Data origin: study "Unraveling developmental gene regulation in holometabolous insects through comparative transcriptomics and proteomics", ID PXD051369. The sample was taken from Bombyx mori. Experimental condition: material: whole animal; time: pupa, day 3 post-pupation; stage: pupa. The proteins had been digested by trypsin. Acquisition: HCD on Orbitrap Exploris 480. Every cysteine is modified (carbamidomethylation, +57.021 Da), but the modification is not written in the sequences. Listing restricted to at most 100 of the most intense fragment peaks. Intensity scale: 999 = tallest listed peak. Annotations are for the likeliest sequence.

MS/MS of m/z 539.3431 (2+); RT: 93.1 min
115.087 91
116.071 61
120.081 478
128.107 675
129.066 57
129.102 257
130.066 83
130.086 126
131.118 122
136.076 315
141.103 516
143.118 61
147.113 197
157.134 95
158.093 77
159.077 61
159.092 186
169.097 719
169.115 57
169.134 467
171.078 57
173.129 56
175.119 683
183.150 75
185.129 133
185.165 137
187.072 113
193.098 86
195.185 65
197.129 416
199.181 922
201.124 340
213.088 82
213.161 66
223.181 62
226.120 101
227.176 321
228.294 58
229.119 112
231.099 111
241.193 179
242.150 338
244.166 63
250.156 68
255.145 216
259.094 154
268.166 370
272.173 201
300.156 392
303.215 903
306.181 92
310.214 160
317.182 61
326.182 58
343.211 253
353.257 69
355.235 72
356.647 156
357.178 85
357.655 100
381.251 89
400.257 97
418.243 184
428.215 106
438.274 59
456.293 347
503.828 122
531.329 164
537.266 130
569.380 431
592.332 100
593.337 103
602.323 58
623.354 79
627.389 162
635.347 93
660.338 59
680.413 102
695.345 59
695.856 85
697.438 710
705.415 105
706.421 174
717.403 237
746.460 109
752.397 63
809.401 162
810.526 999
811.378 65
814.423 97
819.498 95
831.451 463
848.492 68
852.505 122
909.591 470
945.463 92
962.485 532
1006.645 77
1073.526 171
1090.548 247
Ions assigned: 175.12 -> y_1+, 272.17 -> y_2+, 343.21 -> y_3+, 456.29 -> y_4+, 569.38 -> y_5+, 697.44 -> y_6+, 810.53 -> y_7+, 909.59 -> y_8+, 1006.65 -> y_9+, 503.83 -> y_9++, 169.10 -> b_2+, 268.17 -> b_3+, 381.25 -> b_4+, 158.09 -> y_1-NH3+, 255.15 -> y_2-NH3+, 326.18 -> y_3-NH3+, 680.41 -> y_6-NH3+, 250.16 -> b_3-H2O+, 141.10 -> a_2+, 353.26 -> a_4+, 310.21 -> internal PVL, 355.24 -> internal LQL, 438.27 -> internal PVLQ
Sequence: APVLQLLAPR
Confidence in the match: 99%
Modifications: none; Precursor mass error: +1.0 ppm; Intensity explained: 34%; Bond coverage: 9 of 9; Order taken from the database: none
Probable second peptide in the scan: ILADLQMNWIDKR (3+), giving 227.18 -> b_2+, 303.22 -> y_2+, 418.24 -> y_3+, 531.33 -> y_4+, 717.40 -> y_5+, 831.45 -> y_6+, 962.49 -> y_7+, 1090.55 -> y_8+